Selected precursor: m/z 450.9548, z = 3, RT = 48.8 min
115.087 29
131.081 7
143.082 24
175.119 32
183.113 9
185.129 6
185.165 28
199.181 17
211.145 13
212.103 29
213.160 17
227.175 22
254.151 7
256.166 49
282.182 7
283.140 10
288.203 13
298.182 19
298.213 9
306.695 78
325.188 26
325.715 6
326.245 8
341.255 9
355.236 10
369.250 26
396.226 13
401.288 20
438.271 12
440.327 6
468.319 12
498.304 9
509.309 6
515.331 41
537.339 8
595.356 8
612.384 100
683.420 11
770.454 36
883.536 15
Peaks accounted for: 175.12 -> y1 | 288.20 -> y2 | 401.29 -> y3 | 515.33 -> y4 | 612.38 -> y5 | 306.70 -> y5^2 | 683.42 -> y6 | 770.45 -> y7 | 883.54 -> y8 | 143.08 -> b2 | 256.17 -> b3 | 369.25 -> b4 | 468.32 -> b5 | 498.30 -> y4-NH3 | 595.36 -> y5-NH3 | 298.18 -> y5-NH3^2 | 115.09 -> a2 | 341.26 -> a4 | 440.33 -> a5 | 185.13 -> internal-AL | 185.17 -> internal-LV-CO | 199.18 -> internal-LL-CO | 212.10 -> internal-PN | 213.16 -> internal-LV | 227.18 -> internal-LL | 283.14 -> internal-APN | 298.21 -> internal-ALL | 325.19 -> internal-PNL | 326.25 -> internal-LLV | 396.23 -> internal-APNL | 438.27 -> internal-PNLL
Sequence: AALLVLSAPNLLR (almost certain)
PTMs: none; Formula: C62H111N17O16; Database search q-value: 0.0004; Precursor neutral mass: 1349.843 Da; Order taken from the database: none

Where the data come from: Source species: Salmo salar. Recorded for this sample: material: blood serum. The enzyme used for digestion was trypsin. Measured on Q Exactive (HCD).